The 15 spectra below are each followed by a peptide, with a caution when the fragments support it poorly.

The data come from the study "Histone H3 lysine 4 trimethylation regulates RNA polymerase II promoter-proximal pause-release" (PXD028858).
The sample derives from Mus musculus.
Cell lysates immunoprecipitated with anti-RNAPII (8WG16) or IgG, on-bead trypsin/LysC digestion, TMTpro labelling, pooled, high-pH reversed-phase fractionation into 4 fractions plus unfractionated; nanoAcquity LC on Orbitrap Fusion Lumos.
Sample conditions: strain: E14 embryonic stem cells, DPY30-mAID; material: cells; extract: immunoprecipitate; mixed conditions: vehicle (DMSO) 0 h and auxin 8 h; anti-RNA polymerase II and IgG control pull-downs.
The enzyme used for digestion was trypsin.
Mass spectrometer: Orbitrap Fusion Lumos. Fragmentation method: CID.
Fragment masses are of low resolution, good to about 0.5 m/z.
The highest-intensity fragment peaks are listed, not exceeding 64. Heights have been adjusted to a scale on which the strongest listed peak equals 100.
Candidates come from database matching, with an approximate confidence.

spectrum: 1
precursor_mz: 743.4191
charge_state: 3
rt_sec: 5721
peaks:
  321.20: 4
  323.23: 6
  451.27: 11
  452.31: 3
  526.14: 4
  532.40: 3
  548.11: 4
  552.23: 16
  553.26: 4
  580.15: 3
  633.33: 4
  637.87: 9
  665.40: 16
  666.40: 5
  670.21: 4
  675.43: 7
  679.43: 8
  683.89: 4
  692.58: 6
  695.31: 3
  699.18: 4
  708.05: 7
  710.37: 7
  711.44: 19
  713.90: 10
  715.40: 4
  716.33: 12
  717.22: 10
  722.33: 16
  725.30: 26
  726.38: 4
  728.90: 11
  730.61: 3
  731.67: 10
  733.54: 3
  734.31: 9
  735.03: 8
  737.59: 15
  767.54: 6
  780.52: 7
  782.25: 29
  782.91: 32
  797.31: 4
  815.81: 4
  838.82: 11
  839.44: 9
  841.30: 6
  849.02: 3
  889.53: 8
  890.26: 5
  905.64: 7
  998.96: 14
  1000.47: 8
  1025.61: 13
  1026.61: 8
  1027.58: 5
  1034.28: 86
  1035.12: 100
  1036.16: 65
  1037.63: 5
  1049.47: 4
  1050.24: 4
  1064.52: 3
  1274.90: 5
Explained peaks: y1 (451.27) | y1 M+1 (452.31) | b2 (532.40) | y2 (552.23) | y2 M+1 (553.26) | b3 (633.33) | y8++ (637.87) | y3 (665.40) | y3 M+1 (666.40) | b10++ (713.90) | prec-H2O+++ (737.59) | b11++ (782.25) | b12++ (838.82) | y12++ (849.02) | b13++ (889.53) | y13++ (905.64) | y6 (1064.52)
Suggested sequence: (+304.21)-NLTYSAPLYVDITK(+304.21), carrying a sodium ion in place of a proton (+21.982 Da) at an undetermined site
Assignment confidence: probable
Source protein: DNA-directed RNA polymerase II subunit RPB2 (Polr2b, Q8CFI7)

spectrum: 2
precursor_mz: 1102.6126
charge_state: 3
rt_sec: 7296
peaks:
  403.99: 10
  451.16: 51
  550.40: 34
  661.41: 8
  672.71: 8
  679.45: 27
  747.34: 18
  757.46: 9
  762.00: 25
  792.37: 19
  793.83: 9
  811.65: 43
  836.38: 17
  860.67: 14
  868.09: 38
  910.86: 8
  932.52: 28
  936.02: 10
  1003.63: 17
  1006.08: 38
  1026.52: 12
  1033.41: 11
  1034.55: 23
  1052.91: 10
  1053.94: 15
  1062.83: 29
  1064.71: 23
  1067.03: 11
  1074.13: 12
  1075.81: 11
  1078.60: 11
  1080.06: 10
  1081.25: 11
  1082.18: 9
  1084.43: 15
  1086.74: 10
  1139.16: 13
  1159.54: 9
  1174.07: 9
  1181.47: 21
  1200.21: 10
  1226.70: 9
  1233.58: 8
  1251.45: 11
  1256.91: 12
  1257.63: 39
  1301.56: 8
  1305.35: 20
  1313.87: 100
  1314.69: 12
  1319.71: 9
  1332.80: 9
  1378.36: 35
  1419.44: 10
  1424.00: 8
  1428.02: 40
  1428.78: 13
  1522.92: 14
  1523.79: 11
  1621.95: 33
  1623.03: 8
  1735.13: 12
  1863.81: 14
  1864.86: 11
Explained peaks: y1 (451.16) | y2 (550.40) | y3-H2O (661.41) | y3 (679.45) | b4 (747.34) | b11++ (762.00) | y4 (792.37) | b12++ (811.65) | b13++ (868.09) | b14++ or y13-H2O++ (932.52) | b15++ (1006.08) | y6 (1034.55) | b16++ (1062.83) | b7 (1064.71) | y7 (1181.47) | b19++ (1257.63) | b20++ (1313.87) | b21++ (1378.36) | b22++ (1428.02) | b12 (1621.95) | b12 M+1 (1623.03) | b14 (1863.81) | b14 M+1 (1864.86)
Suggested sequence: (+304.21)-VTEILGFEDDVVIEFIFNQLEVK(+304.21) with an M+1 precursor
Assignment confidence: confident
PTMs: a TMTpro tag on the N-terminus and a TMTpro tag on K23
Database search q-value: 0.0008
Source protein: Serine/arginine repetitive matrix protein 1 (Srrm1, Q52KI8)

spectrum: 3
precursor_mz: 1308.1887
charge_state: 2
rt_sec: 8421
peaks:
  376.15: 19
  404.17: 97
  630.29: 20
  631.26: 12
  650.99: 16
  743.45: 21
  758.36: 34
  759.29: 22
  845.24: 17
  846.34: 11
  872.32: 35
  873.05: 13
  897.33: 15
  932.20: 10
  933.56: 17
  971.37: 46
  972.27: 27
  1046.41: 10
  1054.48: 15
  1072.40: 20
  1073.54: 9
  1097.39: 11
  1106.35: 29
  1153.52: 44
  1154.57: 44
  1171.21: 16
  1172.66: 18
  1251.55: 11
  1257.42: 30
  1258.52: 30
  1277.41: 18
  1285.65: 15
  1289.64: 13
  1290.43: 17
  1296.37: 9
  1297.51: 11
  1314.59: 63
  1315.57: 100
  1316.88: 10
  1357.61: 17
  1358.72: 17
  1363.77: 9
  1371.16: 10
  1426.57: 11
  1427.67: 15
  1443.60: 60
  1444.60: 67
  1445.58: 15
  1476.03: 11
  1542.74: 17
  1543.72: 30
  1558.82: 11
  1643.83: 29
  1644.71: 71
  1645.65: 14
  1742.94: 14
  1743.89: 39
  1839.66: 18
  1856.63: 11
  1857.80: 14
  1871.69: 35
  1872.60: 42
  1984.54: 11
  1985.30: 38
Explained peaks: a1 (376.15) | b1 (404.17) | b3 (630.29) | b4 (743.45) | y7 (758.36) | y8 (845.24) | y8 M+1 (846.34) | b5 (872.32) | y9 (932.20) | b6 (971.37) | b6 M+1 (972.27) | y10 (1046.41) | b7-H2O (1054.48) | b7 (1072.40) | b7 M+1 (1073.54) | y21++ (1106.35) | b8-H2O (1153.52) | y12 (1257.42) | y13-NH3 (1297.51) | y13 (1314.59) | b10 (1357.61) | b10 M+1 (1358.72) | y14-NH3 (1426.57) | y14 (1443.60) | y14 M+1 (1444.60) | y15 (1542.74) | y16 (1643.83) | y17 (1742.94) | y18 (1871.69) | y18 M+1 (1872.60) | y19 (1985.30)
Suggested sequence: (+304.21)-VPEIEVTVEGPNNSSPQTSAVR with an M+1 precursor
Assignment confidence: confident
PTMs: a TMTpro tag on the N-terminus
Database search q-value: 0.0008
Source protein: General transcription factor II-I (Gtf2i, Q9ESZ8)

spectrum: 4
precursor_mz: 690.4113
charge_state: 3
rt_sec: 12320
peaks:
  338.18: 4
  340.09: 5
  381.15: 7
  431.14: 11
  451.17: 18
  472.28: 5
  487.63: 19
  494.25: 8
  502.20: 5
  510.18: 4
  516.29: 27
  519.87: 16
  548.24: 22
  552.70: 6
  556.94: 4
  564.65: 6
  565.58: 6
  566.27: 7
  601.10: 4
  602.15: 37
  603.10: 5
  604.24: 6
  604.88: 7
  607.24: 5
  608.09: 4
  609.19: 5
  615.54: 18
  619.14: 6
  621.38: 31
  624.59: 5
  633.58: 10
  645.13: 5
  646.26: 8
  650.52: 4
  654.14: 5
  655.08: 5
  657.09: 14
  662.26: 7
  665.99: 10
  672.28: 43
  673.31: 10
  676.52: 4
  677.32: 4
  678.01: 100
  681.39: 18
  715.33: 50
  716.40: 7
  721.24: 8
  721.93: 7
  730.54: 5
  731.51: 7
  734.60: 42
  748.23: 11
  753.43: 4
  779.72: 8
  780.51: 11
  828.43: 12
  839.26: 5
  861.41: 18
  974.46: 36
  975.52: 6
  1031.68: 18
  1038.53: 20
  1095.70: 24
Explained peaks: b6++ (431.14) | y1 (451.17) | b7++ (487.63) | b8++ (516.29) | y6++ (519.87) | y7++ (548.24) | y2 (602.15) | y2 M+1 (603.10) | b3 (604.24) | y8++ (604.88) | b10++ (621.38) | b11++ (678.01) | y3 (715.33) | y3 M+1 (716.40) | b12++ (734.60) | b5 (748.23) | y4 (828.43) | b6 (861.41) | b7 (974.46) | b7 M+1 (975.52) | b8 (1031.68) | y6 (1038.53) | y7 (1095.70)
Suggested sequence: [+304.2071]-DIASGLIGPLILC[+47.9847]K[+304.2071]
Assignment confidence: possible

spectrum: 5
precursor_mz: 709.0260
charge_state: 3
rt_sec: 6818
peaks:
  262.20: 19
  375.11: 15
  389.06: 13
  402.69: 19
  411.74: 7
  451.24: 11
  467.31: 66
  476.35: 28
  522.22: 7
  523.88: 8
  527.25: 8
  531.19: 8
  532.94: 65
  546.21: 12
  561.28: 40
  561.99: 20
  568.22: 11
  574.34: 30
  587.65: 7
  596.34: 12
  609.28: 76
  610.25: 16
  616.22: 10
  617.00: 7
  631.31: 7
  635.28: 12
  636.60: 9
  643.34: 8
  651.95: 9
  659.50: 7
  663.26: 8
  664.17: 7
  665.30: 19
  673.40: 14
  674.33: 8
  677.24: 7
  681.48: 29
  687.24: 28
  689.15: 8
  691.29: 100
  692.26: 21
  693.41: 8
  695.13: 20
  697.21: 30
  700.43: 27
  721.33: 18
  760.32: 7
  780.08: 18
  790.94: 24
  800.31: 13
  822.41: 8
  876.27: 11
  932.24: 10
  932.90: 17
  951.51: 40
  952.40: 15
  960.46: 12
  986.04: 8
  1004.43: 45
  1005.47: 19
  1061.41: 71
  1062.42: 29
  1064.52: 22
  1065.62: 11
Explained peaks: y2 (262.20) | y3 (375.11) | b5++ (411.74) | y9++ (531.19) | b7++ (532.94) | b8++ (561.28) | b3 (574.34) | y10++ (587.65) | y5 (673.40) | b4 (721.33) | y6 (760.32) | b5 (822.41) | b14++ (932.90) | b6 (951.51) | b6 M+1 (952.40) | y8 (1004.43) | y8 M+1 (1005.47) | y9 (1061.41) | y9 M+1 (1062.42) | b7 (1064.52) | b7 M+1 (1065.62)
Suggested sequence: [+304.2071]-VGLFTEIGPM[+15.9949]SC[+47.9847]FISR
Assignment confidence: possible

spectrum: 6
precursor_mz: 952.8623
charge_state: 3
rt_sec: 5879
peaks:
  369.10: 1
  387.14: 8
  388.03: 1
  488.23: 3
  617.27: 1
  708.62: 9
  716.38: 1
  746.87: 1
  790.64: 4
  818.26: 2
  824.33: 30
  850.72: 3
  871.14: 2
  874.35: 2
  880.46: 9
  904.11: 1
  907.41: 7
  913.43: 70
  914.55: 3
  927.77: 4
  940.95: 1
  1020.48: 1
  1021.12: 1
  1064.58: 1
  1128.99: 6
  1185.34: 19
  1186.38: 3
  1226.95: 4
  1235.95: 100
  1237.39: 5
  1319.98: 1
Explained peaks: y4 (387.14) | y4 M+1 (388.03) | y5 (488.23) | b7++ (708.62) | b11++ (927.77) | b15++ (1128.99) | b16++ (1185.34) | b17++ (1235.95)
Suggested sequence: (+304.21)-TFTVTEK(+304.21)PEVIDASELTPAVT
Assignment confidence: probable
PTMs: a TMTpro tag on the N-terminus and a TMTpro tag on K7
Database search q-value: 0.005
Source protein: Immunoglobulin G-binding protein G (spg, P06654)
Peptide ends: one end was not made by the enzyme

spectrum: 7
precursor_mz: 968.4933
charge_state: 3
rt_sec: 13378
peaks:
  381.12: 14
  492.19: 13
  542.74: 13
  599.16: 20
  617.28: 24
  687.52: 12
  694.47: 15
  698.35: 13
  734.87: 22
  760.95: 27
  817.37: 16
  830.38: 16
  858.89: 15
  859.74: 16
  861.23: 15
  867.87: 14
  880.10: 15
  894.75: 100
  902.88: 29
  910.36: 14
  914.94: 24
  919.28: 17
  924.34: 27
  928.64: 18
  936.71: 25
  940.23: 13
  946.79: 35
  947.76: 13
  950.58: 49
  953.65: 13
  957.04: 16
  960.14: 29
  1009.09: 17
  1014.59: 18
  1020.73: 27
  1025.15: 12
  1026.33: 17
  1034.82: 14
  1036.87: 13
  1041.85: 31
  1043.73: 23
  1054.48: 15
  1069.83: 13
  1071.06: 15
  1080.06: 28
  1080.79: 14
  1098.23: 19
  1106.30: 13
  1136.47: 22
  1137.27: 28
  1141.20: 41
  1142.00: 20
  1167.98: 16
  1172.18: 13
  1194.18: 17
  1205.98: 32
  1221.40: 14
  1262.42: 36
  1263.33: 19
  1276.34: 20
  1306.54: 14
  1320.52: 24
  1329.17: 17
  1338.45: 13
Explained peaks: y3 (381.12) | y6 (694.47) | b11++ (817.37) | b12++ (867.87) | b13-H2O++ (894.75) | b14++ (960.14) | b15++ (1041.85) | b17++ (1141.20) | b18++ (1205.98) | b19++ (1262.42)
Suggested sequence: (+304.21)-LDNLQQEIDFLTALYQAELSQM(+15.99)
Assignment confidence: possible

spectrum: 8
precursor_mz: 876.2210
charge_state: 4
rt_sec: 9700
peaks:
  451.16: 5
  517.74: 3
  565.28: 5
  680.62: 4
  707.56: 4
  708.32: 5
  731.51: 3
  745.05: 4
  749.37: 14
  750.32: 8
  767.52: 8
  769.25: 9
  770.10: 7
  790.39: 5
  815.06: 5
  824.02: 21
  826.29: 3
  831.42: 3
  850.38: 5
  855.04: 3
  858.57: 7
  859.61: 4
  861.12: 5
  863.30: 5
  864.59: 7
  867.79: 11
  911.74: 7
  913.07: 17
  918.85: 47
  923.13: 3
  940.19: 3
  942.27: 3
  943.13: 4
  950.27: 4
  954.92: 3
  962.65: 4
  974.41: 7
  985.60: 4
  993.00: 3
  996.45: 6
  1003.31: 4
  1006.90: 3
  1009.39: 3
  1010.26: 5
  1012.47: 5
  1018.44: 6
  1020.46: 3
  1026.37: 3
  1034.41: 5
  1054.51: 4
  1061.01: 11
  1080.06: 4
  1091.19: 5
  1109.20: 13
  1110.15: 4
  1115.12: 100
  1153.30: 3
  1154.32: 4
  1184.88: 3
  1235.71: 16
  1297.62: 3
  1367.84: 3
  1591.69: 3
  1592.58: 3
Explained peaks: nothing assigned
Suggested sequence: none found

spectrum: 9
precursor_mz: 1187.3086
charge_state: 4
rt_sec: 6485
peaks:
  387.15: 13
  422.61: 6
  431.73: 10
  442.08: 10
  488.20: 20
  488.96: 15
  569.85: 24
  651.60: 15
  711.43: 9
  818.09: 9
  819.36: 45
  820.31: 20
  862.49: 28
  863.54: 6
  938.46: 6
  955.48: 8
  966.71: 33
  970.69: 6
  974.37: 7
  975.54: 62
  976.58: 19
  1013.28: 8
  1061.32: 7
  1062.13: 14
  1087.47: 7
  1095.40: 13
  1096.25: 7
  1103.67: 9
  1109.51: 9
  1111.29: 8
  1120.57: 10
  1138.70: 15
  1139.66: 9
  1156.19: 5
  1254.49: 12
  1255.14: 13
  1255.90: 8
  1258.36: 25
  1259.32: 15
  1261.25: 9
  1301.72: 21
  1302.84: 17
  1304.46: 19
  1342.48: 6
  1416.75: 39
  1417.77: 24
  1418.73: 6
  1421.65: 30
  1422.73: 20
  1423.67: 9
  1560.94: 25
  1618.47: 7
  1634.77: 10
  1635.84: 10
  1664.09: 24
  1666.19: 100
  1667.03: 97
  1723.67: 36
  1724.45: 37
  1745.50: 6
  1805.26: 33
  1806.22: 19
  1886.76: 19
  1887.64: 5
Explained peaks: b6++ (431.73) | b8++ (569.85) | b9++ (651.60) | y11++ (711.43) | y13++ (818.09) | y7 (819.36) | y7 M+1 (820.31) | b6 (862.49) | b6 M+1 (863.54) | b15++ (970.69) | b7 (975.54) | b7 M+1 (976.58) | y9 (1095.40) | y9 M+1 (1096.25) | b8-H2O or b18++ (1120.57) | b8 (1138.70) | b8 M+1 (1139.66) | y20++ (1254.49) | b9 (1301.72) | b9 M+1 (1302.84) | y21++ (1304.46) | b10 (1416.75) | b10 M+1 (1417.77) | y11 (1421.65) | y11 M+1 (1422.73) | y13 (1634.77) | y13 M+1 (1635.84) | y28++ (1666.19) | y29++ (1723.67) | y30++ (1805.26) | y31++ (1886.76)
Suggested sequence: (+304.21)-VTANTAIYYDPNPQSTVVAEDQEW(+15.99)VNVYYEM(+15.99)PDFDVAR
Assignment confidence: unlikely

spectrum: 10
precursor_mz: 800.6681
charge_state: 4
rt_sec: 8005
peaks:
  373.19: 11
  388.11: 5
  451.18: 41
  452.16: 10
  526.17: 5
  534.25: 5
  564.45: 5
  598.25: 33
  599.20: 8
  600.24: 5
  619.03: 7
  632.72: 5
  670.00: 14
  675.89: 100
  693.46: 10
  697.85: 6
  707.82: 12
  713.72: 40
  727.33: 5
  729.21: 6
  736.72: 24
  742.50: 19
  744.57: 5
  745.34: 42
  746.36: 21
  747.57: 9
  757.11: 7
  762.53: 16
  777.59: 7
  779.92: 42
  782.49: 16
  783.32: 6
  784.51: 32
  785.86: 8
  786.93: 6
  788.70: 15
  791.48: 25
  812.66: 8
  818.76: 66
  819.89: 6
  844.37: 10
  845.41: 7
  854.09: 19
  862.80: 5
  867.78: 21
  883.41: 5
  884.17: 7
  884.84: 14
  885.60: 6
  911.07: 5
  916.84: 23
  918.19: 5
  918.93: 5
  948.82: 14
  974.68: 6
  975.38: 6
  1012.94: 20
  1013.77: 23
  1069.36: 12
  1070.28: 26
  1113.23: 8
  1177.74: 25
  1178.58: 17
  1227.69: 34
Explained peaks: y3++ (373.19) | y1 (451.18) | y1 M+1 (452.16) | y2 (598.25) | y2 M+1 (599.20) | b5++ (619.03) | b7++ (697.85) | y3-H2O (727.33) | y3 (745.34) | y3 M+1 (746.36) | b8++ (762.53) | y4 (844.37) | b10++ (884.84) | b11++ (948.82) | b12++ (1012.94) | b13++ (1069.36) | b14++ (1113.23) | b15++ (1177.74)
Suggested sequence: (+304.21)-K(+304.21)QQNESAEDEQELSEVFM(+15.99)K(+304.21) with an M+2 precursor
Assignment confidence: confident
PTMs: a TMTpro tag on the N-terminus, a TMTpro tag on K1, oxidation on M18 and a TMTpro tag on K19
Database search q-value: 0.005
Source protein: DNA-directed RNA polymerase II subunit RPB4 (Polr2d, Q9D7M8)

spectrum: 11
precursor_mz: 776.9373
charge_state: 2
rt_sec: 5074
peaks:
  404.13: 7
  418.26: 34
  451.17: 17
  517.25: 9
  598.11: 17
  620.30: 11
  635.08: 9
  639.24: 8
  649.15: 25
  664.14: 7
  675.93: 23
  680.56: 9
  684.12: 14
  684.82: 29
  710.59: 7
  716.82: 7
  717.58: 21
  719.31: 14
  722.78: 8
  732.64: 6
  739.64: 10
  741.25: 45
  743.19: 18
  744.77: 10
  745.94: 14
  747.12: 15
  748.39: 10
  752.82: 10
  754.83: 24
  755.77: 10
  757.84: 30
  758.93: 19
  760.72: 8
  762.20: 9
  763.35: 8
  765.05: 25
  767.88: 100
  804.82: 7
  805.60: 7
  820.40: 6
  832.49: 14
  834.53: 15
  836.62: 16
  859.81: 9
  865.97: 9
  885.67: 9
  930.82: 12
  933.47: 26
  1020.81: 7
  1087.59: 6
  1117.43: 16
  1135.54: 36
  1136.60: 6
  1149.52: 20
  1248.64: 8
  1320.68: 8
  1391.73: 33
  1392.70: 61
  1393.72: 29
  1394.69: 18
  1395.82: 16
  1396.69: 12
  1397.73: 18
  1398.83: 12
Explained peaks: y3 (404.13) | b1 (418.26) | y5 or b2 (620.30) | y6 (719.31) | prec-H2O++ (767.88) | y7 (832.49) | b4 (834.53) | y8 (933.47) | y9 (1135.54) | y9 M+1 (1136.60) | b7 (1149.52)
Suggested sequence: (+304.21)-LW(+15.99)TLVSEQTR
Assignment confidence: likely

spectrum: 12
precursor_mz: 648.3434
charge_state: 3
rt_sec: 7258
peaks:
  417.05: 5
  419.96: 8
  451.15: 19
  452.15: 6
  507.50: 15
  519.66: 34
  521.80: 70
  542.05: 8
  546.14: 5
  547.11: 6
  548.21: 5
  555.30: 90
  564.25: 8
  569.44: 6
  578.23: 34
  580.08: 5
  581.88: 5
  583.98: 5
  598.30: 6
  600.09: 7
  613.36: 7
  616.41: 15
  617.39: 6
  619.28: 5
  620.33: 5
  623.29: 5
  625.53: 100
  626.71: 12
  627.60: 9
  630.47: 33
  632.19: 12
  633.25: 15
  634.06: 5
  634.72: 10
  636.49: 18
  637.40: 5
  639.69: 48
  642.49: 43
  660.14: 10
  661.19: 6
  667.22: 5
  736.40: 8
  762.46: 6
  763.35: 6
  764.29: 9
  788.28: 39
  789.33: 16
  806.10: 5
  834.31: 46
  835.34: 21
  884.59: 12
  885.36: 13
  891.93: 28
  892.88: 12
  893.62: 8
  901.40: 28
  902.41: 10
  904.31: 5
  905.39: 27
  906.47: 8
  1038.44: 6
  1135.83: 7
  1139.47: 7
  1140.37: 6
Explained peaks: y7++ (451.15) | y8++ (519.66) | b7++ (521.80) | y9++ (555.30) | b8++ (578.23) | b3 (632.19) | b9-H2O++ (633.25) | y5 (660.14) | y13++ (762.46) | b11++ (764.29) | y6 (788.28) | y6 M+1 (789.33) | b5 (834.31) | b5 M+1 (835.34) | b13++ (885.36) | y7 (901.40) | y7 M+1 (902.41) | b6 (905.39) | b6 M+1 (906.47) | y8 (1038.44)
Suggested sequence: (+304.21)-DVLSN(+0.98)AHIQNELER
Assignment confidence: probable
PTMs: a TMTpro tag on the N-terminus and deamidation on N5
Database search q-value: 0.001
Source protein: DNA-directed RNA polymerase II subunit RPB1 (Polr2a, P08775)

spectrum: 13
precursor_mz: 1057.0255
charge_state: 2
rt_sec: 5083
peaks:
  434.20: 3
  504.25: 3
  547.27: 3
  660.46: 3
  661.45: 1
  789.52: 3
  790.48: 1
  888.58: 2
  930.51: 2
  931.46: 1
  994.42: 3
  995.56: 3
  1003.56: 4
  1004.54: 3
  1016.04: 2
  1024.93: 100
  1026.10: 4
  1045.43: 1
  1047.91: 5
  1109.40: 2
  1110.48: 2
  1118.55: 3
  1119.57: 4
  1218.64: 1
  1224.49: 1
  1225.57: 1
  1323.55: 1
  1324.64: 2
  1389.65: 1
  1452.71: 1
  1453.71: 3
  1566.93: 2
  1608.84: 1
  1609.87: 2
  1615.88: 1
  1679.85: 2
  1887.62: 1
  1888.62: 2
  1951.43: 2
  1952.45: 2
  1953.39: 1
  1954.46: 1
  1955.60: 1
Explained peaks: b1 (434.20) | y4 (504.25) | b2 (547.27) | b3 (660.46) | b3 M+1 (661.45) | b4 (789.52) | b4 M+1 (790.48) | b5 (888.58) | y8 (994.42) | b6 (1003.56) | y9 (1109.40) | b7 (1118.55)
Suggested sequence: (+304.21)-ELIEVDDVM(+15.99)EDESLR with an M+1 precursor
Assignment confidence: probable
PTMs: a TMTpro tag on the N-terminus and oxidation on M9
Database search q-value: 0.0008
Source protein: GPN-loop GTPase 3 (Gpn3, Q9D3W4)

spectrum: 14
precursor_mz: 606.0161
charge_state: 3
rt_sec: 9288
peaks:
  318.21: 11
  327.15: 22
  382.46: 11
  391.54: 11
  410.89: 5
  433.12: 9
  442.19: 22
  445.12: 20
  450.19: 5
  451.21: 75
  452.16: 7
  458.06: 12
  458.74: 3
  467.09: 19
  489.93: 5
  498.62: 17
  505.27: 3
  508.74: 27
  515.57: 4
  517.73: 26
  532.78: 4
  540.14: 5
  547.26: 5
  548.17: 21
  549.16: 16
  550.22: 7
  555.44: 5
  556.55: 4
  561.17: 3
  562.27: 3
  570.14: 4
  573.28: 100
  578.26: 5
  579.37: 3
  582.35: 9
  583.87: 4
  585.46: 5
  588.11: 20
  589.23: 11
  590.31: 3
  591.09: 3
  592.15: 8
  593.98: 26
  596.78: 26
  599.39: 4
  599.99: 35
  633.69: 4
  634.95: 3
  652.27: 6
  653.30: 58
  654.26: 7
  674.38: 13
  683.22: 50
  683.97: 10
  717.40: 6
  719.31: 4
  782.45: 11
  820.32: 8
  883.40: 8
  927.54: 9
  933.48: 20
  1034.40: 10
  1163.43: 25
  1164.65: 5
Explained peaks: y2++ (327.15) | b5++ (410.89) | y4++ (442.19) | y1 (451.21) | y1 M+1 (452.16) | b6++ (467.09) | y5++ (498.62) | b7-H2O++ (508.74) | b7++ (517.73) | b8-H2O++ (573.28) | b8++ (582.35) | prec-H2O+++ (599.99) | y2 (653.30) | y2 M+1 (654.26) | b9-H2O++ (674.38) | b9++ (683.22) | b4 (719.31) | y3 (782.45) | b5 (820.32) | y4 (883.40) | b6 (933.48) | b7 (1034.40) | b8 (1163.43)
Suggested sequence: (+304.21)-VLSDTLTEW(+15.99)K(+304.21)
Assignment confidence: probable
PTMs: a TMTpro tag on the N-terminus, oxidation on W9 and a TMTpro tag on K10
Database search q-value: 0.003
Source protein: Putative RNA polymerase II subunit B1 CTD phosphatase Rpap2 (Rpap2, Q8VC34)

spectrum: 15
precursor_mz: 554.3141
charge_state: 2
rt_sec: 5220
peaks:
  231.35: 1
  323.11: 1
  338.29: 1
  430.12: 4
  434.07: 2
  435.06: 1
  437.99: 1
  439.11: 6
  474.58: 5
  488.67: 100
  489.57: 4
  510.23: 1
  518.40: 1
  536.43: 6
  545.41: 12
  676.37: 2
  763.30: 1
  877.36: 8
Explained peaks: b3 (676.37) | b5 (877.36)
Suggested sequence: (+304.21)-EELSNVL
Assignment confidence: probable
PTMs: a TMTpro tag on the N-terminus
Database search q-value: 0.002
Source protein: Large ribosomal subunit protein eL36 (Rpl36, P47964)
Peptide ends: one end was not made by the enzyme